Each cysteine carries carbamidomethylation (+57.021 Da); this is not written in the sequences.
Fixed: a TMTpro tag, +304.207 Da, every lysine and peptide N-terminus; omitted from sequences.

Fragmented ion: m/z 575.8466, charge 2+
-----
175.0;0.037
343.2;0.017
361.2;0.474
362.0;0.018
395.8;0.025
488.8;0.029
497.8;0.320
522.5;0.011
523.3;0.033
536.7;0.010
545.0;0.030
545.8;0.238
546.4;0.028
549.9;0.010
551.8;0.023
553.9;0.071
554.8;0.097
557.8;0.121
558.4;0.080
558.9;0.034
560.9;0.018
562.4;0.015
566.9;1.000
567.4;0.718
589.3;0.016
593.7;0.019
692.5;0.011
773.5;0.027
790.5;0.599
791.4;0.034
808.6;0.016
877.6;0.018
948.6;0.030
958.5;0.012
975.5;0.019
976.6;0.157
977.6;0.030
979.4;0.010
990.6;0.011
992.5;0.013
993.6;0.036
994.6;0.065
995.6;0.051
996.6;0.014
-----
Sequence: TRIDSVR (fairly confident, 95%)
PTMs: only the fixed ones
Precursor mass error: -0.4 ppm
Share of listed intensity explained: 53%
Backbone bonds with an ion: 3 of 6
Protein's organism: Streptomyces formicae
Neutral mass: 1149.679 Da
Residues the ladder does not order: T1-D4
Fragment annotation: 175.0 = y1; 361.2 = y3; 790.5 = b4; 395.8 = b4++; 877.6 = b5; 976.6 = b6; 488.8 = b6++; 773.5 = b4-NH3; 948.6 = a6; 566.9 = precursor-H2O++; 362.0 = y3 isotope; 791.4 = b4 isotope; 977.6 = b6 isotope

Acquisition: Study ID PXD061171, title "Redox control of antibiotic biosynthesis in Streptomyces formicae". The sample under study is from Streptomyces formicae. Conditions of this sample: material: whole-cell biomass; medium: SFM agar; time: 5 days growth. Enzyme used for proteolysis: trypsin. Fragmentation by CID; spectra measured on Orbitrap Eclipse. Fragment tolerance: 0.5 m/z.